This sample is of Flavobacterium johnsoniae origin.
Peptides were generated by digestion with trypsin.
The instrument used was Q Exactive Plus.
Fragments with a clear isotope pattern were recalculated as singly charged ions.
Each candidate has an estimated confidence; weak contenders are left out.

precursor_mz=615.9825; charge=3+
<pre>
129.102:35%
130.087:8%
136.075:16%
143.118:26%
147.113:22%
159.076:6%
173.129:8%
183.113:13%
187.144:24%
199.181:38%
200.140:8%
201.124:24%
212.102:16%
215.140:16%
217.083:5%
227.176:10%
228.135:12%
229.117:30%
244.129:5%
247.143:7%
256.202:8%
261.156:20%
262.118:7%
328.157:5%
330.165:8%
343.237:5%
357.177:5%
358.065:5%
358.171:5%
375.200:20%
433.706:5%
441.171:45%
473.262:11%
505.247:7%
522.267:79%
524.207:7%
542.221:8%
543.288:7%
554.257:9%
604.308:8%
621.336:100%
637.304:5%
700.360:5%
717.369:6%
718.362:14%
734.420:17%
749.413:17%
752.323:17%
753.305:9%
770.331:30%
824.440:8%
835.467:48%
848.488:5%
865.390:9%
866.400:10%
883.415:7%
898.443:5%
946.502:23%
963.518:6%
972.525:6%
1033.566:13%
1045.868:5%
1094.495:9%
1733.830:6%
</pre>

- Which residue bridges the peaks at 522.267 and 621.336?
  Delta = 99.069; match: valine (V) (residue mass 99.068).

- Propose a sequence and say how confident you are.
  LDTPNNDIQTLVFNNK (confidence 99%)

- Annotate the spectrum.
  {"621.34": "y5+", "522.27": "y4+", "835.47": "y7+", "441.17": "internal PNND", "129.10": "y1-H2O+", "770.33": "b7+", "229.12": "b2+", "201.12": "a2+", "187.14": "internal TL-CO", "946.50": "y8-NH3+", "147.11": "y1+", "261.16": "y2+", "375.20": "y3+", "752.32": "b7-H2O+", "734.42": "y6+", "215.14": "internal TL", "212.10": "internal PN", "473.26": "y8-H2O++", "753.31": "b7-NH3+", "554.26": "internal PNNDI", "604.31": "y5-NH3+", "330.17": "b3+", "130.09": "y1-NH3+", "883.42": "b8+", "262.12": "internal FN", "247.14": "internal VF", "963.52": "y8+", "244.13": "y2-NH3+", "358.17": "y3-NH3+", "357.18": "internal DIQ", "217.08": "internal DT"}

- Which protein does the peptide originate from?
  Outer membrane protein assembly factor BamB, contains PQQ-like beta-propeller repeat (SAMN05444388_10182, A0A1M6RVF6), residues 176 to 191.